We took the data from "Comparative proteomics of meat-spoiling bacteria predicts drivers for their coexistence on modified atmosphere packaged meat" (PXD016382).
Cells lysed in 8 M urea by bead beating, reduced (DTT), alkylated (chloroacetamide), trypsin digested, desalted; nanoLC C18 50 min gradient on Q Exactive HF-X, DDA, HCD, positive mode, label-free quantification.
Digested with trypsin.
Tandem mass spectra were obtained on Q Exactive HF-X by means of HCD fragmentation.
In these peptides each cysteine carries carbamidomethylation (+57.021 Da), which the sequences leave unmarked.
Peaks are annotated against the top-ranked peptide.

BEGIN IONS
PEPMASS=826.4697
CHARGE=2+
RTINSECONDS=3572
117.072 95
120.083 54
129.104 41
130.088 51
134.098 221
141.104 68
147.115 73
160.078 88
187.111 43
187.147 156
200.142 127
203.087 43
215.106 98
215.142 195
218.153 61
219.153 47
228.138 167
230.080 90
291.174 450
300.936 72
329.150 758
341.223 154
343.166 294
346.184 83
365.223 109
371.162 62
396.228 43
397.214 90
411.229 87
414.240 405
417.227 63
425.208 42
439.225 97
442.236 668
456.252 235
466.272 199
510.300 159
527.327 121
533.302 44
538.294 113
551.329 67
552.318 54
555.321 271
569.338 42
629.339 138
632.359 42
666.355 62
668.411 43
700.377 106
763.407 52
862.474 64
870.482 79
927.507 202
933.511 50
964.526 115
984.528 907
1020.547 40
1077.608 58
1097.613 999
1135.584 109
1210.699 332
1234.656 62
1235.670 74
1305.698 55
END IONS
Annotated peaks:
- immonium F, 120.083
- y1-18, 129.104
- y1-17, 130.088
- y1, 147.115
- a2, 187.111
- y2-18, 200.142
- b2, 215.106
- y2, 218.153
- NL internal, 228.138
- DN internal, 230.080
- b3, 329.150
- NLI internal, 341.223
- DNL internal, 343.166
- y3, 365.223
- a4, 414.240
- b4-17, 425.208
- b4, 442.236
- DNLI internal, 456.252
- y4, 466.272
- a5, 527.327
- b5-17, 538.294
- b5, 555.321
- y5, 629.339
- b6, 668.411
- y6, 700.377
- y8, 870.482
- y9, 927.507
- y10, 984.528
- y11, 1097.613
- y12, 1210.699
Best match: VDNLIIGGGLAYTFAK
Confidence in the match: firm
Lower-ranked matches: nothing close
Chemical formula: C77H122N18O22
Theoretical neutral mass: 1650.8981 Da
Error: +16.2 ppm
Intensity explained: 69%
Cleavages seen: 13 of 15
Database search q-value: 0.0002
From protein: Phosphoglycerate kinase (pgk, A0A1D2KJJ8)
Protein positions: 212-227
Taxon: Brochothrix thermosphacta
Neutral mass: 1650.925 Da
Residues the ladder does not order: V1-D2, G9-L10
Probably co-isolated: TLMAVDSAVMVIDSAK (2+, m/z 825.93): b2 215.142, b3 346.184, y5 533.302, y7 763.407, y10 1020.547, y11 1135.584, y12 1234.656, y13 1305.698